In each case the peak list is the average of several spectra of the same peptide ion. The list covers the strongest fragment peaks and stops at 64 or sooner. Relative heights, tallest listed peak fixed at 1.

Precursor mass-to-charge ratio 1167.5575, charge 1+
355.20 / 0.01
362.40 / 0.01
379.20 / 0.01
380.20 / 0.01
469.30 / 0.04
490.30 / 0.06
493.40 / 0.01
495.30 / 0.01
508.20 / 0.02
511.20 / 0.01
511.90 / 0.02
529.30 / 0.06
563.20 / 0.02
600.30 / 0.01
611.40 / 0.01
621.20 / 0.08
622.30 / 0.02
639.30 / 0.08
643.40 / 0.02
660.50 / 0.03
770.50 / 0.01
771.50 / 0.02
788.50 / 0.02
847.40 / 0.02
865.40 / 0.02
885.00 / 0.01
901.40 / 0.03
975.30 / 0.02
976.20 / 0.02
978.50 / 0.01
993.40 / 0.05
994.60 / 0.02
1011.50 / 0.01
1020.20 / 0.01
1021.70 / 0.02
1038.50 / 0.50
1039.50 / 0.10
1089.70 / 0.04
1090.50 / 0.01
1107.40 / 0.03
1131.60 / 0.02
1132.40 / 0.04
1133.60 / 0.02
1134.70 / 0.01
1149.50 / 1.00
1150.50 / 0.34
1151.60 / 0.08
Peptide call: EHLQMPEQR
ID confidence: almost certain, 99%
Next best: nothing close
PTMs: none
Molecular formula: C48H78N16O16S
Intensity explained: 63%
From protein: Succinate dehydrogenase iron-sulfur subunit (sdhB, P07014)
Location: 132-140
Residues whose order the peaks leave open: H2-M5, P6-R9
Peak identities: 529.30 is y4 | 1038.50 is y8 | 639.30 is b5 | 490.30 is b4-H2O | 621.20 is b5-H2O | 1149.50 is p-H2O | 622.30 is b5-H2O M+1 | 1039.50 is y8 M+1

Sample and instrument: The sample originates from Escherichia coli. Fragmentation: CID. Fragments were measured at unit resolution, so match them within 0.5 m/z.